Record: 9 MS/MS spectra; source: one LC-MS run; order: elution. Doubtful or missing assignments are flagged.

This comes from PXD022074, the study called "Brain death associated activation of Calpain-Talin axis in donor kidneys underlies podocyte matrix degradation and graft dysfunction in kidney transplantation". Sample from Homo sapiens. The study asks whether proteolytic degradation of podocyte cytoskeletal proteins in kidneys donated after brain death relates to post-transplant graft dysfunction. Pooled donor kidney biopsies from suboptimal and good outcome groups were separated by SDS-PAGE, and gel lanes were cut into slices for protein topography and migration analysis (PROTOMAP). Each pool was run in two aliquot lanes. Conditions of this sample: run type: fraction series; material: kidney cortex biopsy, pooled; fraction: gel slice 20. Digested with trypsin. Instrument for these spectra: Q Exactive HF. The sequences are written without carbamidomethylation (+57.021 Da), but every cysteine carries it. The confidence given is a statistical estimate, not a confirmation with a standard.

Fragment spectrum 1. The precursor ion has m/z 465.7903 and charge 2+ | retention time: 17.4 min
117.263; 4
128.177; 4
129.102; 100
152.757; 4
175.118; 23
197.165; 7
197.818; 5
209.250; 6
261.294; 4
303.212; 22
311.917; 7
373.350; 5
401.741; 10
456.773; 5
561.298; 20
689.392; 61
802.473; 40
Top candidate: KLEAVSKR, probability 0.99
Explained intensity: 48%
Peak labels:
y6 689.392
y7 802.473
y1 175.118
y2 303.212
y7^2 401.741

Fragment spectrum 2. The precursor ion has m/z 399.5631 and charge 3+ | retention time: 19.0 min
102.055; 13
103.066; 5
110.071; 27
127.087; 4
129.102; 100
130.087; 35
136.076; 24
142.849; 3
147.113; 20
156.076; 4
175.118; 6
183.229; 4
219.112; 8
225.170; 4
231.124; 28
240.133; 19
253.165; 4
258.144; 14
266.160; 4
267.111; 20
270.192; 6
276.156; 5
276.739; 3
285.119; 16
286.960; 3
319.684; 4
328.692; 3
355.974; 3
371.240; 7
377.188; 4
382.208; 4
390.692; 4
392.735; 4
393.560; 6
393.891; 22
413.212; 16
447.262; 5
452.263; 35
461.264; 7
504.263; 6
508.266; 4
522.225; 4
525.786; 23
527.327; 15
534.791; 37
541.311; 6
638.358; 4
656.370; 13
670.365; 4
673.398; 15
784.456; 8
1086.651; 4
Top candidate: KASRILDHEK, probability 0.90
Explained intensity: 59%
Peak labels:
y1-H2O 129.102
y9^2 534.791
b8-H2O^2 452.263
y1-NH3 130.087
imm(H) 110.071
b9^2 525.786
prec-NH3^3 393.891
y1 147.113
y3 413.212
y2-H2O 258.144
imm(E) 102.055
b7 784.456
b8^2 461.264
prec-H2O^3 393.560
int. RI 270.192
y2 276.156
b7^2 392.735

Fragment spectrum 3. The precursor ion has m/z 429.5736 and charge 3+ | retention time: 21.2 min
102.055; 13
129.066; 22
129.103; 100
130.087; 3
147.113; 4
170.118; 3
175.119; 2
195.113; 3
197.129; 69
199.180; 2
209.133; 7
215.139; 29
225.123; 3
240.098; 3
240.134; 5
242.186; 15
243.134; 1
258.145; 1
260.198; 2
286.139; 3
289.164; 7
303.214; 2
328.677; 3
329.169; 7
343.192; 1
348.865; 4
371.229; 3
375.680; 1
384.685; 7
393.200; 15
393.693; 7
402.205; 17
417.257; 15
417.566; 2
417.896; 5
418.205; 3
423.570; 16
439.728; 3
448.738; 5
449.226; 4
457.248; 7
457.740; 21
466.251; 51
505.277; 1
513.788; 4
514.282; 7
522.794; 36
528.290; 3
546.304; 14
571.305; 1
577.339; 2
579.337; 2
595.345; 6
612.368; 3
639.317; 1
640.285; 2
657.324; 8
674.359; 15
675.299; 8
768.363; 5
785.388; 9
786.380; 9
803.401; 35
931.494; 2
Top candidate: EILKEQENRK, probability 0.99
Explained intensity: 73%
Peak labels:
y1-H2O 129.103
y7^2 466.251
y8^2 522.794
y6 803.401
a2 215.139
y7-NH3^2 457.740
y6^2 402.205
prec-H2O^3 423.570
y3 417.257
int. LK 242.186
y6-H2O^2 393.200
y5 674.359
y4 546.304
a1 102.055
y6-H2O 785.388
y6-NH3 786.380
y8-NH3^2 514.282
y7-H2O^2 457.248
y3^2 209.133
y6-NH3^2 393.693
y5-NH3^2 329.169
b5-H2O 595.345
int. KE-H2O 240.134
y1 147.113
y8^3 348.865
y8-H2O^2 513.788
int. LKE 371.229
b2-H2O 225.123
y1-NH3 130.087
y5-H2O^2 328.677
y4-H2O 528.290
y7 931.494
y9^2 579.337
y2 303.214
b2 243.134
int. KE 258.145

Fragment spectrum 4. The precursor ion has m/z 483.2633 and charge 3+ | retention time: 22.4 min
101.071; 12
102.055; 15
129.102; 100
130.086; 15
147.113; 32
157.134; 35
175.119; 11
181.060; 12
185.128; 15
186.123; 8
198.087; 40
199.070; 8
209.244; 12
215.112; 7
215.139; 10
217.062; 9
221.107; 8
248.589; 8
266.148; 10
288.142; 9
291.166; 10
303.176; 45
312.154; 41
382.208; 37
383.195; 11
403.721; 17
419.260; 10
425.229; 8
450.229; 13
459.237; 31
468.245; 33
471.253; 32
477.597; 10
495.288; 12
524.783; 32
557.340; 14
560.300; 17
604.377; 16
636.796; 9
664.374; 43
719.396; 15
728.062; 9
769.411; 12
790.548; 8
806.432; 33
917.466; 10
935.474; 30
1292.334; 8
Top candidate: QSLAIESDGKKGSK, probability 0.99
Explained intensity: 68%
Peak labels:
y1-H2O 129.102
b3-NH3 312.154
b2-H2O 198.087
b4-H2O 382.208
int. LA-CO 157.134
y8 806.432
y9^2 468.245
y1 147.113
y10^2 524.783
y9-H2O^2 459.237
y9 935.474
y11^2 560.300
y8^2 403.721
y6 604.377
y1-NH3 130.086
imm(E) 102.055
int. LA 185.128
y7 719.396
a1 101.071
b5-H2O 495.288
b4-NH3 383.195
y3 291.166
y9-H2O 917.466
y4 419.260
b2-NH3 199.070
int. GK 186.123

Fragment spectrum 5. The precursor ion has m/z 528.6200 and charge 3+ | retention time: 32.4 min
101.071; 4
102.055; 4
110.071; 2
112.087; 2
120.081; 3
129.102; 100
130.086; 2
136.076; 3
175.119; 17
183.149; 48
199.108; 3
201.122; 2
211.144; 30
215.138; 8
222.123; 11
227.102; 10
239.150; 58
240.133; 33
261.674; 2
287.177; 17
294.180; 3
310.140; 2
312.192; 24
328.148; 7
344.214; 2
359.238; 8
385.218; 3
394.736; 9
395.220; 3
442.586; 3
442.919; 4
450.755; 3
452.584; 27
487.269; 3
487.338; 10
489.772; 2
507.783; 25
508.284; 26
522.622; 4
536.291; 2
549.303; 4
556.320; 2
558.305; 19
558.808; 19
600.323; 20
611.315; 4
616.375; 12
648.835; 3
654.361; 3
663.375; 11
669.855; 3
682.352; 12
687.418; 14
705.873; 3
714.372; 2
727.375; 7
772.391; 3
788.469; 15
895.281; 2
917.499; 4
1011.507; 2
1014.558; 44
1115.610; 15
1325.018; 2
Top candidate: IDRPEAISEERLR, probability 0.90
Explained intensity: 19%
Peak labels:
y11^3 452.584
y10^2 600.323
y4^2 287.177
y1 175.119
b6 682.352
y12-NH3^2 727.375
prec-H2O^3 522.622
imm(E) 102.055
b5 611.315
y6-NH3 772.391
b11^2 648.835
y6^2 395.220
a6 654.361
b3 385.218
y8^2 487.269
y11-NH3^2 669.855
y4-NH3 556.320
b9 1011.507
imm(R-NH3) 112.087
a2 201.122

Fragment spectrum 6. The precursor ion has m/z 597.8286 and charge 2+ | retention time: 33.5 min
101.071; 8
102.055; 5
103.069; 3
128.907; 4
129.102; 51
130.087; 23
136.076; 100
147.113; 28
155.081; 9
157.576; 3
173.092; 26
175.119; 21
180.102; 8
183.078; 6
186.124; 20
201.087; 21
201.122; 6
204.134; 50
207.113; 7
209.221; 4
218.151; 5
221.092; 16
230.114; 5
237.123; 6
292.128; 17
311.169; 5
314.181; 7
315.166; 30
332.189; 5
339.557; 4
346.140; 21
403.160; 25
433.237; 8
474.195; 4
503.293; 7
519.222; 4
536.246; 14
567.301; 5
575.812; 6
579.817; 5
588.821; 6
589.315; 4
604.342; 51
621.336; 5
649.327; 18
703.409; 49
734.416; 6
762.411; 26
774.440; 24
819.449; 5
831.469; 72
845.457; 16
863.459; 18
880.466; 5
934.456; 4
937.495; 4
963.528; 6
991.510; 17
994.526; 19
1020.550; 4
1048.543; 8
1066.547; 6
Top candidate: TYRDILTQGK, probability 0.99
Explained intensity: 53%
Peak labels:
imm(Y) 136.076
y1-H2O 129.102
y2 204.134
y3-NH3 315.166
y1 147.113
b6 762.411
y7 774.440
y1-NH3 130.087
y2-H2O 186.124
b7 863.459
b5 649.327
b8 991.510
b7-H2O 845.457
b4 536.246
imm(Q) 101.071
b9 1048.543
y4 433.237
y3-H2O 314.181
a2 237.123
a6 734.416
a8 963.528
prec-H2O^2 588.821
y3 332.189
int. TQ 230.114
a5 621.336
a9 1020.550
prec-NH3^2 589.315
b4-NH3 519.222

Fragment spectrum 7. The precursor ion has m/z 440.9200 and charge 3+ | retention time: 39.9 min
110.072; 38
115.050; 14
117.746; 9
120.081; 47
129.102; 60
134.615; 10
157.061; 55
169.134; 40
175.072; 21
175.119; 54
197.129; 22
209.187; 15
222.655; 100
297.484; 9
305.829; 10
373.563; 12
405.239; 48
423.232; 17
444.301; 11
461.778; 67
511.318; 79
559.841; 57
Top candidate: SDPVLHIDLRR, probability 0.99
Explained intensity: 69%
Peak labels:
y3^2 222.655
y8^2 511.318
y7^2 461.778
y9^2 559.841
y1 175.119
y6^2 405.239
int. PV-CO 169.134
imm(H) 110.072
int. PV 197.129
a2 175.072
y9^3 373.563
y3 444.301

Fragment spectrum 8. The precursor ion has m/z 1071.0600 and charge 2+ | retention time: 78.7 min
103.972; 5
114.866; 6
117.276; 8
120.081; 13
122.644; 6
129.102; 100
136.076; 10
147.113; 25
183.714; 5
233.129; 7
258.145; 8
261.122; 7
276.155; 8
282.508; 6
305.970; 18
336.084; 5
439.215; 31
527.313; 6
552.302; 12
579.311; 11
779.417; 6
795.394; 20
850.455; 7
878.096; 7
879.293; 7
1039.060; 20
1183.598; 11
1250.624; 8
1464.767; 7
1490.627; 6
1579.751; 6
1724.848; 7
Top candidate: (-17.03)-QIKPYTLMSM(+15.99)VANLLYEK, probability 0.75; or (-17.03)-QIKPYTLM(+15.99)SMVANLLYEK, probability 0.15
Same sequence; the site is what is uncertain.
Peak labels (first sequence):
y1-H2O 129.102
y3 439.215
y1 147.113
b14^2 795.394
y4 552.302
y10 1183.598
imm(Y) 136.076
y2-H2O 258.145
y2 276.155
y7 850.455
y13-CH4SO 1464.767
y6 779.417

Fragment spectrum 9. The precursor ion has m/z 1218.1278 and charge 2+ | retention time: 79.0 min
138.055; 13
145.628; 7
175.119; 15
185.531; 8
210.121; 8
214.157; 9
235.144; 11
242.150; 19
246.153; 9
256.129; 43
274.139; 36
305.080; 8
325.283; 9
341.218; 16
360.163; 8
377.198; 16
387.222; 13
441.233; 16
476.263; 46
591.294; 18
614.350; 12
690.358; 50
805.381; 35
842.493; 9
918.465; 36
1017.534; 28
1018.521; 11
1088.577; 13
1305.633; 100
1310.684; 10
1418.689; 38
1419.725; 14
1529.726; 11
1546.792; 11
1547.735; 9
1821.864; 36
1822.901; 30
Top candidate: SSVIQVFQQLGCAVIDVDVMAR, probability 0.99
Explained intensity: 78%
Peak labels:
y12 1305.633
y6 690.358
y4 476.263
b3-H2O 256.129
b13 1418.689
y8 918.465
y16 1821.864
b3 274.139
y7 805.381
b9 1017.534
int. IQ 242.150
y5 591.294
y3 377.198
int. VIQ 341.218
y1 175.119
b4 387.222
y10 1088.577
b6 614.350
y14 1546.792
y14-NH3 1529.726
y2 246.153
y3-NH3 360.163